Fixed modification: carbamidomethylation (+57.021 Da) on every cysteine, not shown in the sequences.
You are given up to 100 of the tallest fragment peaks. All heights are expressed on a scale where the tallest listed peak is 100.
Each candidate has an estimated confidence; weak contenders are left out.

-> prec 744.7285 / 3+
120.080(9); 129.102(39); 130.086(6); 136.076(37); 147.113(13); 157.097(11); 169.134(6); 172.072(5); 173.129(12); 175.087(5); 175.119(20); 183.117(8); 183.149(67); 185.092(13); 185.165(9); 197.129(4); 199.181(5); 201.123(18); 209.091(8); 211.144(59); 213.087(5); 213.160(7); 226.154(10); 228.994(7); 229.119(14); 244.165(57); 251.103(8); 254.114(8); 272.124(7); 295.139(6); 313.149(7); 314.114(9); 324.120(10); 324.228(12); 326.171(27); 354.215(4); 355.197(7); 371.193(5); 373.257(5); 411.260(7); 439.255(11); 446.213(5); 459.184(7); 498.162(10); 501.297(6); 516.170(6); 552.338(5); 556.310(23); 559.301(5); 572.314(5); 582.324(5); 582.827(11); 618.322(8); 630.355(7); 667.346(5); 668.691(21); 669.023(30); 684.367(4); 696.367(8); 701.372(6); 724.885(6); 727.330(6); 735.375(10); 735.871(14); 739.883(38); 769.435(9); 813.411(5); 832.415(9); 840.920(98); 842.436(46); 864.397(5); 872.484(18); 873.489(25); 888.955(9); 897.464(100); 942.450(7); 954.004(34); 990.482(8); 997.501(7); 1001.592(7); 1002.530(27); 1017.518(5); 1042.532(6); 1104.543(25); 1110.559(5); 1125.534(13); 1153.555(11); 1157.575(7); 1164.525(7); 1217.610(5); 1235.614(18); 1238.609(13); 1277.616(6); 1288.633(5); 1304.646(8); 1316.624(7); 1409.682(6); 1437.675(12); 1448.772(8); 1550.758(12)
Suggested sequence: LDPLIW[+15.9949]SRPPVEEQPSQPK
P(correct): 90%
PTMs: oxidation on W6
Elemental formula: C101H158N26O31
Calculated monoisotopic mass: 2231.1586 Da
Intensity explained: 48%
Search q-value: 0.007
Residues whose order the peaks leave open: L1-D2, P9-V11, P15-Q17
Annotated peaks: [(147.113, "y1"), (244.165, "y2"), (556.310, "y5"), (684.367, "y6"), (813.411, "y7"), (942.450, "y8"), (618.322, "y11 2+"), (696.367, "y12 2+"), (739.883, "y13 2+"), (840.920, "y14 2+"), (897.464, "y15 2+"), (954.004, "y16 2+"), (1002.530, "y17 2+"), (668.691, "y17 3+"), (229.119, "b2"), (326.171, "b3"), (439.255, "b4"), (552.338, "b5"), (129.102, "y1-H2O"), (130.086, "y1-NH3"), (226.154, "y2-H2O"), (354.215, "y3-H2O"), (355.197, "y3-NH3"), (667.346, "y6-NH3"), (1217.610, "y11-H2O"), (888.955, "y15-NH3 2+"), (201.123, "a2"), (411.260, "a4"), (295.139, "internal QPS-H2O"), (313.149, "internal QPS"), (324.228, "internal PLI"), (446.213, "internal W[+15.9949]SR"), (559.301, "internal IW[+15.9949]SR"), (769.435, "internal PLIW[+15.9949]SR"), (669.023, "y17 3+ 13C")]

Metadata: Sample conditions: organism: Metallosphaera javensis and Candidatus Micrarchaeota ARM-1; material: whole cells; treatment: co-culture with symbiont ARM-1. Digestion of the proteins employed trypsin. Instrument: Orbitrap Exploris 480 (fragmentation by HCD).